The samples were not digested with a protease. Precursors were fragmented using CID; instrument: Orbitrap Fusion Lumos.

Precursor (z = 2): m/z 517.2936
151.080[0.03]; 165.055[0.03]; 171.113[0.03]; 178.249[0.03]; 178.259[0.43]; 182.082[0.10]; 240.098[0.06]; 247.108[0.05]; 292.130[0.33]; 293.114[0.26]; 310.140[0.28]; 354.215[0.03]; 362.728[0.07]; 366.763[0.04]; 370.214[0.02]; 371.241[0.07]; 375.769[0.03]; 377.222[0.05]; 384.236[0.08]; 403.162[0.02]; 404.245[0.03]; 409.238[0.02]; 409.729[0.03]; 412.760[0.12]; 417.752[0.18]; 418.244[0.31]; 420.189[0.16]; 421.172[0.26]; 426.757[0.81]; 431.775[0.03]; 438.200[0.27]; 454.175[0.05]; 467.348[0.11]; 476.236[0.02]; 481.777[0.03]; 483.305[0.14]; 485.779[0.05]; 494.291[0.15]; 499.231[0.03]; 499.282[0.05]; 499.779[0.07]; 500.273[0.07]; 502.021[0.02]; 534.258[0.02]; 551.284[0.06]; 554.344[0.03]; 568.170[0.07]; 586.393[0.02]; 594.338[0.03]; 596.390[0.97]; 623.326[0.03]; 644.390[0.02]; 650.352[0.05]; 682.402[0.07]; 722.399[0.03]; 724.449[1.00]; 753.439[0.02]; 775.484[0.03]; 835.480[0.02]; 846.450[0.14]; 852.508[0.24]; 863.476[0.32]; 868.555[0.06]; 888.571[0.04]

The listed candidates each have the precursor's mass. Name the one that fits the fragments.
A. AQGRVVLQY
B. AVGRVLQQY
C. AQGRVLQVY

Answer B: AVGRVLQQY. Looking at matched b and y ions, we get 8 for A, 15 for B and 7 for C.

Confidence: 99%
Annotation: [(182.082, "y1 +Y"), (310.140, "y2 +Q"), (438.200, "y3 +Q"), (551.284, "y4 +L"), (650.352, "y5 +V"), (863.476, "y7 +GR"), (481.777, "y8(2+) +V"), (171.113, "b2 +AV"), (384.236, "b4 +GR"), (483.305, "b5 +V"), (596.390, "b6 +L"), (724.449, "b7 +Q"), (362.728, "b7(2+)"), (852.508, "b8 +Q"), (426.757, "b8(2+)"), (292.130, "y2-H2O"), (293.114, "y2-NH3"), (420.189, "y3-H2O"), (421.172, "y3-NH3"), (534.258, "y4-NH3"), (846.450, "y7-NH3"), (354.215, "b7-NH3(2+)"), (835.480, "b8-NH3"), (417.752, "b8-H2O(2+)"), (418.244, "b8-NH3(2+)")]